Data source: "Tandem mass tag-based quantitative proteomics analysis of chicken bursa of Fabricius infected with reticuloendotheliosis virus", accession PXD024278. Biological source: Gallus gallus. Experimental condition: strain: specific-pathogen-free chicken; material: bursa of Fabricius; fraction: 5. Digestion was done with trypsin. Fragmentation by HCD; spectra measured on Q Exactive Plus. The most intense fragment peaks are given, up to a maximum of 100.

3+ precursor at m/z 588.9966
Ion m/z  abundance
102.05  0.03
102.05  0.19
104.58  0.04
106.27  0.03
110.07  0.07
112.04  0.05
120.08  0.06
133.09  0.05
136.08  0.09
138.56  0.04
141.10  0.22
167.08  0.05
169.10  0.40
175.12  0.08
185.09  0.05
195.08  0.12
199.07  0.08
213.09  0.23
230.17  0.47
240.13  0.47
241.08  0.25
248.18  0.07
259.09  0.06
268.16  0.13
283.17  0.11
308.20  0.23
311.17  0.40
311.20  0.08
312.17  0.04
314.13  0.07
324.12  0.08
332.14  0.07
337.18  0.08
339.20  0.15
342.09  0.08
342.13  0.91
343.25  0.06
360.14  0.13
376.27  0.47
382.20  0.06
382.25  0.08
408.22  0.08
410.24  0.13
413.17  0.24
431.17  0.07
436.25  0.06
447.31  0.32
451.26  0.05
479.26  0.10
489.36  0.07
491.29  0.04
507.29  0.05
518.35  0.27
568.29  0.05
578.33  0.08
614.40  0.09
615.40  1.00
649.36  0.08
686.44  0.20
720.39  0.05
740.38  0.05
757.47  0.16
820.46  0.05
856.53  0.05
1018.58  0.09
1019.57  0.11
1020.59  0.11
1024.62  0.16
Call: (ac)-SETAPAAAPAVAAPAAK(tmt) [0.99]
Molecular formula: C75[13C]4H130N19[15N]O25
Calculated mass: 1763.9621 Da
Precursor mass error: +3.3 ppm
Cleavages seen: 11 of 16
Peaks accounted for: a(1) 102.05; internal AP-CO 141.10; internal AP 169.10; tag ion 230.17; internal APA 240.13; b(2)-H2O 241.08; b(2) 259.09; internal PAV 268.16; y(4)^2 308.20; internal APAA 311.17; a(3) 332.14; internal APAV 339.20; b(3)-H2O 342.13; b(3) 360.14; y(1) 376.27; internal PAAAP 408.22; internal PAVAA 410.24; b(4)-H2O 413.17; b(4) 431.17; y(2) 447.31; internal PAAAPA 479.26; internal PAVAAP 507.29; y(3) 518.35; y(4) 615.40; y(5) 686.44; y(6) 757.47; y(7) 856.53; y(9) 1024.62